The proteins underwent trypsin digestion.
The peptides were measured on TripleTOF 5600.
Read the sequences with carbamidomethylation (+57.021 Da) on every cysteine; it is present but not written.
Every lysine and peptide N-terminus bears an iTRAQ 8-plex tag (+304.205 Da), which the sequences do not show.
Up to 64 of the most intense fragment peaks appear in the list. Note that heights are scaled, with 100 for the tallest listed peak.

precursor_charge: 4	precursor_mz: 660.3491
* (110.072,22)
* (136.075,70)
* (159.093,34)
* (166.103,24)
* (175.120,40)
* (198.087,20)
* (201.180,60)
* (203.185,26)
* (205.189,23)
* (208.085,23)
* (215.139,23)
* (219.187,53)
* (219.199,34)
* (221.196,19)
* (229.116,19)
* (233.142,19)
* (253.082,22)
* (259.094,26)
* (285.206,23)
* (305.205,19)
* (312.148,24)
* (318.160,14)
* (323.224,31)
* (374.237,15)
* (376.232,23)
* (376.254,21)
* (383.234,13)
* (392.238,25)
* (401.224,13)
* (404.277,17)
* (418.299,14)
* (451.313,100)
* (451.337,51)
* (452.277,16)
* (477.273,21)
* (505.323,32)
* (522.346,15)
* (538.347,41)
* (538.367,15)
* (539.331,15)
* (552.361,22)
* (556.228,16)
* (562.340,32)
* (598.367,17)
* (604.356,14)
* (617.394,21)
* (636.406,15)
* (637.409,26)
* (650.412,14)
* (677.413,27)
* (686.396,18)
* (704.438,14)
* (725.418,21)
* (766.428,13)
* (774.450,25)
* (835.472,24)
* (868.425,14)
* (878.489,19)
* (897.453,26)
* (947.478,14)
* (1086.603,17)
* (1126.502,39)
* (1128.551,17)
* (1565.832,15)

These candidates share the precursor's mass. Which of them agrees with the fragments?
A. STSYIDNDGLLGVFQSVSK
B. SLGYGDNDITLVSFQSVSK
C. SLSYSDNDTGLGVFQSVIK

B

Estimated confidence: 0.99
Ions assigned: 136.075 -> Y immonium; 392.238 -> b1; 451.313 -> y1; 505.323 -> b2; 538.347 -> y2; 562.340 -> b3; 637.409 -> y3; 725.418 -> b4; 835.472 -> y5-NH3; 897.453 -> b6; 1086.603 -> y7; 1126.502 -> b8